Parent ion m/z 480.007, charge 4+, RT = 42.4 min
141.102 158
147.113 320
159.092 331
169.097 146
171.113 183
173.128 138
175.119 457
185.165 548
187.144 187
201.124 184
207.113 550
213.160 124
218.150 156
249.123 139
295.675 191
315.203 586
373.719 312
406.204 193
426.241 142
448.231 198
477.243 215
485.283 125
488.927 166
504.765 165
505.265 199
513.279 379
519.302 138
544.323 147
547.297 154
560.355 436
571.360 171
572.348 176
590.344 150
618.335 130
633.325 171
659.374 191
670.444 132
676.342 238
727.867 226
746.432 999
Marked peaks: 147.11 y1 +K; 218.15 y2 +A; 315.20 y3 +P; 571.36 y5 +KQ; 448.23 b4; 618.34 b6 +GI; 201.12 y2-NH3; 207.11 a2; 590.34 a6
Possible peptides:
1. AYGRGIEPTGNMVKQPAK - highly likely
Mods: none; Calculated monoisotopic mass: 1915.9938 Da; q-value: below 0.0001; Protein match: Filamin B (FLNB, A0A5F5PVA4); Protein positions: 259-276; Taxon: Equus caballus; Order not fixed by the main ion series: A1-R4, G5-I6, E7-V13, K14-Q15

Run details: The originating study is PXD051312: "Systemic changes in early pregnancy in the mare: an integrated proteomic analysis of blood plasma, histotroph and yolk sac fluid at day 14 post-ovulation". Species: Equus caballus. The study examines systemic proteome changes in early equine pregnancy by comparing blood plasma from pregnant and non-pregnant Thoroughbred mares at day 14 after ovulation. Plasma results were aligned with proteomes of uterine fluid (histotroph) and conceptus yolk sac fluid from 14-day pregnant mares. Plasma lysed in Na2CO3 with inhibitors, sonicated, urea/thiourea denatured, reduced (DTT), alkylated (iodoacetamide), Lys-C/trypsin digested, lipids precipitated with formic acid, desalted; processed in batches of 12; LC-MS/MS on Orbitrap (Exactive Plus / Exploris 480). Protease for the digest: trypsin. Fragmentation was done with HCD.